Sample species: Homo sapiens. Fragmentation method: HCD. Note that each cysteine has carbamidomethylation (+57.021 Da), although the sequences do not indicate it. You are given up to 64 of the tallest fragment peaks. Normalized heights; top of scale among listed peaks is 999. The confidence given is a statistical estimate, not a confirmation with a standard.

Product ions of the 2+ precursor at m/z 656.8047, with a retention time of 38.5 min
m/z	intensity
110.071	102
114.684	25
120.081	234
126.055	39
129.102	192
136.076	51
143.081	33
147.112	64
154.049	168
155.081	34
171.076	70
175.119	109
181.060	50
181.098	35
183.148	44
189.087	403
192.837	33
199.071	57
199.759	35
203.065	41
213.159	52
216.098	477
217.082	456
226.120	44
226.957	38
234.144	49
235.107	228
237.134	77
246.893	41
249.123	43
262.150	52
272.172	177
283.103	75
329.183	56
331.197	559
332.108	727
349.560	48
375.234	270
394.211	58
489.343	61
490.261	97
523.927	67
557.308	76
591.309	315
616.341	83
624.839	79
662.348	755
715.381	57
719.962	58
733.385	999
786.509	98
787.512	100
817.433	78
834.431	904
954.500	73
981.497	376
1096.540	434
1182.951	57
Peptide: SEN(+0.98)FTAATDLSR - firm, 99%
Chemical formula: C54H85N15O23
Precursor mass error: +0.4 ppm
Bonds covered: 10 of 11
Order taken from the database: S1-E2
Marked peaks:
- Imm-F, 120.081
- internal-AA, 143.081
- y1, 175.119
- a2, 189.087
- b2-H2O, 199.071
- b2, 217.082
- internal-FT, 249.123
- y2, 262.150
- b3, 332.108
- y3, 375.234
- y4, 490.261
- y5, 591.309
- y6, 662.348
- y7-H2O, 715.381
- y7, 733.385
- y8, 834.431
- y9, 981.497